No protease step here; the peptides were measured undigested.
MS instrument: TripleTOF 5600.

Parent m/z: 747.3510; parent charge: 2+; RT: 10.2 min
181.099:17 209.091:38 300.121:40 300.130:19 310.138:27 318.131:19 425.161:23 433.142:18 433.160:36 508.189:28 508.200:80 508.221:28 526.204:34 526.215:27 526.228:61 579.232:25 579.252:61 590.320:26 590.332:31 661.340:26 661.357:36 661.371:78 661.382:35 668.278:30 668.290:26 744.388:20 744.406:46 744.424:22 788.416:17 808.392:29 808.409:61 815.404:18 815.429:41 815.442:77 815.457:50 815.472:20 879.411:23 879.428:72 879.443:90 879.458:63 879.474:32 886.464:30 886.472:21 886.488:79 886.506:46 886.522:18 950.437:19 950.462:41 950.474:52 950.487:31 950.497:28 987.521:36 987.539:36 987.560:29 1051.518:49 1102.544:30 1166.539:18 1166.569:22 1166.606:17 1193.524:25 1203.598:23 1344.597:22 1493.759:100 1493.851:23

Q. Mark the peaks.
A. y_5 at 590.320; y_6 at 661.357; y_7 at 808.392; y_8 at 879.428; y_9 at 950.474; y_10 at 1051.518; y_11 at 1166.539; y_8-CH4SO at 815.429; y_9-CH4SO at 886.464; y_10-CH4SO at 987.521; y_11-CH4SO at 1102.544; b_2-H2O at 209.091; b_3-H2O at 310.138; b_4-H2O at 425.161; b_5-H2O at 526.215; b_7-H2O at 668.290

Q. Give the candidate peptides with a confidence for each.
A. EPTDTAAM[+15.9949]ARTSNL
Confidence in the match: very strong